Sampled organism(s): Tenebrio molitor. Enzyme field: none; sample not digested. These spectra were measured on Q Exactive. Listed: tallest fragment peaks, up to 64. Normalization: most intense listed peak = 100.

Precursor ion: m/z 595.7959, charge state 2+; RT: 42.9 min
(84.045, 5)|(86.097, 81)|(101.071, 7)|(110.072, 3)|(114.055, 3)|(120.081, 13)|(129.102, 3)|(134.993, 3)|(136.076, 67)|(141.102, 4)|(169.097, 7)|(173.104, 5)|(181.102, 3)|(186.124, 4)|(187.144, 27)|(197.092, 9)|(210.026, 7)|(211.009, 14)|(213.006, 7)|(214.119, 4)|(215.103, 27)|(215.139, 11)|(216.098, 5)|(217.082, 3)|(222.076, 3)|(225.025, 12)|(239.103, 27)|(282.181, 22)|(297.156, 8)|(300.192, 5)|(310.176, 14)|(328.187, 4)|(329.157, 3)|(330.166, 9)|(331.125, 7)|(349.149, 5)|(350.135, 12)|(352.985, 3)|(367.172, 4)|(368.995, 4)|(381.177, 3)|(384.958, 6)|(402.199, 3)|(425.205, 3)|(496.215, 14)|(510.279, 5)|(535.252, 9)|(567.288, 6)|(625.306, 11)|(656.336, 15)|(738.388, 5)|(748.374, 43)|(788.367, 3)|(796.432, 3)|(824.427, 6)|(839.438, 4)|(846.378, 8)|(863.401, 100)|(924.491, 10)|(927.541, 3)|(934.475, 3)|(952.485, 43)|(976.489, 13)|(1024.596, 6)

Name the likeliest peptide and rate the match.
(ac)-ATIDGRPAQYG
Posterior probability: 99%

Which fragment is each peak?
863.40 → y(8)
86.10 → immonium L/I
136.08 → immonium Y
952.49 → b(9)
748.37 → y(7)
239.10 → y(2)
187.14 → internal-TI-CO
215.10 → b(2)
656.34 → b(6)
310.18 → b(3)-H2O
976.49 → y(9)
350.14 → y(3)-NH3
215.14 → internal-TI
924.49 → a(9)
197.09 → b(2)-H2O
535.25 → y(5)
330.17 → internal-TID
846.38 → y(8)-NH3
297.16 → internal-PAQ
101.07 → immonium Q
169.10 → internal-PA
824.43 → b(8)
349.15 → y(3)-H2O
300.19 → a(3)
84.05 → immonium Q-NH3
328.19 → b(3)
141.10 → internal-PA-CO
934.48 → b(9)-H2O
329.16 → internal-DGR
425.21 → b(4)-H2O
114.06 → b(1)
796.43 → a(8)

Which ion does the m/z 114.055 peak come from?
That's b(1) at m/z 114.055, in other words the first residue (A), charge 1+.